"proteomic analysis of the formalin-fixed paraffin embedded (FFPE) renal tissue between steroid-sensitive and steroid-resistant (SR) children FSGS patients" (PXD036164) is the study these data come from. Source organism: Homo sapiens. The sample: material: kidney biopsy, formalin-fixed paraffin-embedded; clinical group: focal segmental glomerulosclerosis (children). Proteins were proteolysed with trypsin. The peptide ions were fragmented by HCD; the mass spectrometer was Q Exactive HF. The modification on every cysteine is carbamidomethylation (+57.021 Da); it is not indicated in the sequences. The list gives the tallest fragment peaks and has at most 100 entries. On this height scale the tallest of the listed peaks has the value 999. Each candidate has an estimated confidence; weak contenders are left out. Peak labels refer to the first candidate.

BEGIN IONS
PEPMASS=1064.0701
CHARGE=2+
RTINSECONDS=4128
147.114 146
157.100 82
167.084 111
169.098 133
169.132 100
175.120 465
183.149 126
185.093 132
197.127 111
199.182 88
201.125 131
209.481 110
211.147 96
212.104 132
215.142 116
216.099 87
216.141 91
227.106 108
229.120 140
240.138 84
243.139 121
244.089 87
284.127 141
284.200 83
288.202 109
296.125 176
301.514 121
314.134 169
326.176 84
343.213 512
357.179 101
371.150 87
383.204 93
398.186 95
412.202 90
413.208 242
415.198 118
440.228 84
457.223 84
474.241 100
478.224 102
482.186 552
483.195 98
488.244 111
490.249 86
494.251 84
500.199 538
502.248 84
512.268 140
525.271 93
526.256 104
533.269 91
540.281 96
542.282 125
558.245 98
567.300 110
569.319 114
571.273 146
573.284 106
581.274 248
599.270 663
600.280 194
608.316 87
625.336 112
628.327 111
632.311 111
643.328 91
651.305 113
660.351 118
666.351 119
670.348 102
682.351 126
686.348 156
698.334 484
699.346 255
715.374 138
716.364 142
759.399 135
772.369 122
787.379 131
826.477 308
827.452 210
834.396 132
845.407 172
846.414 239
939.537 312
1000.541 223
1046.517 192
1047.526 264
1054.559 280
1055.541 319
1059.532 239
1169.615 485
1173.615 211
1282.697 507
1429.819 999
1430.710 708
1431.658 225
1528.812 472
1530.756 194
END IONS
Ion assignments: 175.12 y1; 343.21 y3; 826.48 y8; 1169.62 y11; 1282.70 y12; 284.13 b3; 371.15 b4; 500.20 b5; 599.27 b6; 698.33 b7; 845.41 b8; 482.19 b5-H2O; 571.27 a6; 1055.54 parent-NH3++; 296.13 int(PSE-H2O); 314.13 int(PSE); 357.18 int(DIGA); 512.27 int(PSEVV)
Assignment: (fo)-ASPSEVVFLDDIGANLKPAR - 90%
PTMs: formylation on the N-terminus; Molecular formula: C94H151N25O31; Precursor mass error: +11.7 ppm; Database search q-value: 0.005; Species: Homo sapiens; Order not shown by the fragments: A1-P3, D10-I12, G13-K17, P18-A19